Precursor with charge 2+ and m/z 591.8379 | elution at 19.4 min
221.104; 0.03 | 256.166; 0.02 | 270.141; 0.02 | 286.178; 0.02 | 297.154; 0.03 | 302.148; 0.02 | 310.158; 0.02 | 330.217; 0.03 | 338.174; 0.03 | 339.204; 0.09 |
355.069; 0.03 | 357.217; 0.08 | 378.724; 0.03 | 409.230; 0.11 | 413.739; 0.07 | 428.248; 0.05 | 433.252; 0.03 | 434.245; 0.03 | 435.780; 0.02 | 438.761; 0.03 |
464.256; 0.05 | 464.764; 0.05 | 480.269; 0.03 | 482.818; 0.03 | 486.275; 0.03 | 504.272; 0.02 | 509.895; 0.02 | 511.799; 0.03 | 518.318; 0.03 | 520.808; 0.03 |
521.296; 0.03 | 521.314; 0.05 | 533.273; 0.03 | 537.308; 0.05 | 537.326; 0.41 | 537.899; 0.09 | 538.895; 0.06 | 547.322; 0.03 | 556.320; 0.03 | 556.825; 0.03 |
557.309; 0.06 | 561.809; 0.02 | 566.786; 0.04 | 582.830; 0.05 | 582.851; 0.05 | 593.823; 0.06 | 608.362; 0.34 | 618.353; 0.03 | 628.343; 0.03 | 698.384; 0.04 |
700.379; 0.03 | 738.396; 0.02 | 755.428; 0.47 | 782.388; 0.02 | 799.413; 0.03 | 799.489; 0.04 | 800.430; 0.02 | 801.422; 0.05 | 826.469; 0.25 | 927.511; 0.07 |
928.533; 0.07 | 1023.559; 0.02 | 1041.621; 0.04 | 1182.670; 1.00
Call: AALTAFAPHRK (99%)
Calculated mass: 1181.6669 Da | Intensity explained: 68% | Taxon: Caulobacter vibrioides | Precursor neutral mass: 1181.661 Da | Residues the ladder does not order: P8-K11
Peak assignments: 537.326 = y4, 608.362 = y5 +A, 755.428 = y6 +F, 826.469 = y7 +A, 413.739 = y7^2+, 927.511 = y8 +T, 464.256 = y8^2+, 520.808 = y9^2+ +L, 556.320 = y10^2+ +A, 256.166 = b3 +AAL, 357.217 = b4 +T, 428.248 = b5 +A, 738.396 = y6-NH3, 1023.559 = y9-NH3, 511.799 = y9-H2O^2+, 547.322 = y10-H2O^2+, 339.204 = b4-H2O, 557.309 = b6-H2O, 628.343 = b7-H2O, 582.830 = precursor-H2O^2+, 1182.670 = precursor, 286.178 = ALT internal, 556.825 = y10^2+ isotope

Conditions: Sample origin: Caulobacter vibrioides NA1000. Protein digestion was performed with trypsin. MS/MS acquired on timsTOF Pro.